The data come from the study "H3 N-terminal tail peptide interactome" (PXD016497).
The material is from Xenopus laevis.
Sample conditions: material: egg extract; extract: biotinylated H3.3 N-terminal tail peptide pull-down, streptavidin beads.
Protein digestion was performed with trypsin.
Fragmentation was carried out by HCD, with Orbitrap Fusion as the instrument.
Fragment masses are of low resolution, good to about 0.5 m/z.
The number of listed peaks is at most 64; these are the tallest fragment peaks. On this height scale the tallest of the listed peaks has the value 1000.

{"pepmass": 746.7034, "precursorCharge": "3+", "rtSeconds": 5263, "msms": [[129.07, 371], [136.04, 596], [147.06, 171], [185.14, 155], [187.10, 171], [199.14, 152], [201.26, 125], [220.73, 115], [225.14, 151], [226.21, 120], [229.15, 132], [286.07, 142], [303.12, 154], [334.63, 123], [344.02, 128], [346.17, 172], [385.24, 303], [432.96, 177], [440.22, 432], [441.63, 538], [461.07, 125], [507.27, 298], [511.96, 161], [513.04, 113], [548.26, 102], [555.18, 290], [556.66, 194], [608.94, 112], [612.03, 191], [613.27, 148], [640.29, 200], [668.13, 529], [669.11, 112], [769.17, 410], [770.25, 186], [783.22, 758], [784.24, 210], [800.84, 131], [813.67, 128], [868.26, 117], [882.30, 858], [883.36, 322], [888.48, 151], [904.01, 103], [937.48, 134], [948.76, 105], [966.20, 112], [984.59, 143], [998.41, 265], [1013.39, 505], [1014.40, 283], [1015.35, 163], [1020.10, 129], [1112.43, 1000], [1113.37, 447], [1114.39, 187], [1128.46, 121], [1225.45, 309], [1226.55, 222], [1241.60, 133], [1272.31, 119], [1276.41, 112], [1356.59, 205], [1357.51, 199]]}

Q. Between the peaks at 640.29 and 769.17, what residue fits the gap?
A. The observed gap, 128.88, agrees with the residue mass of glutamate (E), 129.04.

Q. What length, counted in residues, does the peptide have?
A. Length: 18 residues.

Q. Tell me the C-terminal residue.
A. R (arginine).

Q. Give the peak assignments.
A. [(303.12, "y(2)+"), (440.22, "y(3)+"), (220.73, "y(3)++"), (555.18, "y(4)+"), (668.13, "y(5)+"), (334.63, "y(5)++"), (783.22, "y(6)+"), (1013.39, "y(8)+"), (507.27, "y(8)++"), (1241.60, "y(10)+"), (984.59, "y(16)++"), (136.04, "b(2)++"), (640.29, "b(5)+"), (769.17, "b(6)+"), (385.24, "b(6)++"), (1112.43, "b(9)+"), (556.66, "b(9)++"), (1225.45, "b(10)+"), (286.07, "y(2)-NH3+"), (441.63, "b(7)++ or y(7)++"), (882.30, "y(7)+ or b(7)+"), (1356.59, "b(11)+ or y(11)+"), (669.11, "y(5)+ isotope"), (770.25, "b(6)+ isotope"), (784.24, "y(6)+ isotope"), (1014.40, "y(8)+ isotope"), (1113.37, "b(9)+ isotope"), (1226.55, "b(10)+ isotope")]

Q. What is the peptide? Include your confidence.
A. NRLQQELDDLMVDLDHQR
Match confidence: firm, 99%

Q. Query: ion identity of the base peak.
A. The m/z 1112.43 peak is b(9)+, meaning the first 9 residues (NRLQQELDD), charge 1+.